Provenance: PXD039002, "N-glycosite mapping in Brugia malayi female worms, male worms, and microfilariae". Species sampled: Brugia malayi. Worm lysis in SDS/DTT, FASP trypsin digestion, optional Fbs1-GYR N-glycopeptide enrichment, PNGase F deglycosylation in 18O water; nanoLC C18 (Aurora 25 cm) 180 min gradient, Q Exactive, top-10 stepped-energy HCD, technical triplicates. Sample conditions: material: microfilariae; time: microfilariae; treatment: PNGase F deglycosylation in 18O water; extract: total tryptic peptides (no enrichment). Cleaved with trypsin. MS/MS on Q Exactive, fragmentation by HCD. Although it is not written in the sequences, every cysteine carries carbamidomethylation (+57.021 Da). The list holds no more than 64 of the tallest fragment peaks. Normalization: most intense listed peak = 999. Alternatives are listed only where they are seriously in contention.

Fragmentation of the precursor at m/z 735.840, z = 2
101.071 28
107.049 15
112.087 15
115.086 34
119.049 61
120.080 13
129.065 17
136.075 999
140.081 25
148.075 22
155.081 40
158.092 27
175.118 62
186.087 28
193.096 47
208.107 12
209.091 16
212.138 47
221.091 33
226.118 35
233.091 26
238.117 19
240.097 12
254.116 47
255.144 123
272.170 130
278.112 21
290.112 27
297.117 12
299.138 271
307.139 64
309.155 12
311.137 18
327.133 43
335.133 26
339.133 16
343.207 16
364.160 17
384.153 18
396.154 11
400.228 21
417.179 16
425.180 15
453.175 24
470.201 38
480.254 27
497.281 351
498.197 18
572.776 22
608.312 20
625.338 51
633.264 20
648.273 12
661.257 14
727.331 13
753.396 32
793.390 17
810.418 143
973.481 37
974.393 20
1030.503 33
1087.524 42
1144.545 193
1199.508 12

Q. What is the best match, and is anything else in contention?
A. YYGGGYGQQPGAPR [almost certain]

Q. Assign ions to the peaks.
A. 175.12 -> y1+, 272.17 -> y2+, 343.21 -> y3+, 400.23 -> y4+, 497.28 -> y5+, 625.34 -> y6+, 753.40 -> y7+, 810.42 -> y8+, 973.48 -> y9+, 1030.50 -> y10+, 1087.52 -> y11+, 1144.55 -> y12+, 572.78 -> y12++, 327.13 -> b2+, 384.15 -> b3+, 498.20 -> b5+, 661.26 -> b6+, 974.39 -> b9+, 1199.51 -> b12+, 158.09 -> y1-NH3+, 255.14 -> y2-NH3+, 480.25 -> y5-NH3+, 608.31 -> y6-NH3+, 793.39 -> y8-NH3+, 299.14 -> a2+, 470.20 -> a5+, 633.26 -> a6+, 727.33 -> precursor-NH3++, 129.07 -> internal GA, 155.08 -> internal PG, 186.09 -> internal GQ, 193.10 -> internal YG-CO, 221.09 -> internal YG, 226.12 -> internal QP, 278.11 -> internal YGG, 335.13 -> internal YGGG, 101.07 -> immonium Q, 112.09 -> immonium R-NH3, 136.08 -> immonium Y